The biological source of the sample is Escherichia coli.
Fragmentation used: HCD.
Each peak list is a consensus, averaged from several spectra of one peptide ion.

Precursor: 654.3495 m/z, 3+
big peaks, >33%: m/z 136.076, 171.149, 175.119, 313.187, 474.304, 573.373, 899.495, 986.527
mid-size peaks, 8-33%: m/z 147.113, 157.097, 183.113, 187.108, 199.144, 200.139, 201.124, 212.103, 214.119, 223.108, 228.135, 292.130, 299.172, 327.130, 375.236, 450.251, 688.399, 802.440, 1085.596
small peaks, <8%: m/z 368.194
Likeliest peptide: VVN[Deamidated]IASYQVSPNDVVSIR
Conf.: toss-up, 55%
Competing matches: VVNIASYQ[Deamidated]VSPNDVVSIR [toss-up, 45%]
Same sequence; the site is what is uncertain.
Protein's organism: Escherichia coli
Ion assignments, assuming the first: Y immonium at 136.076, a(2) at 171.149, y(1) at 175.119, int. SI-H2O at 183.113, int. VS at 187.108, b(2) at 199.144, int. QV-CO at 200.139, int. SI at 201.124, int. PN at 212.103, int. QV at 228.135, int. YQ at 292.130, int. PND at 327.130, y(3) at 375.236, y(8)^2 at 450.251, y(4) at 474.304, y(5) at 573.373, y(6) at 688.399, y(7) at 802.440, y(8) at 899.495, y(9) at 986.527, y(10) at 1085.596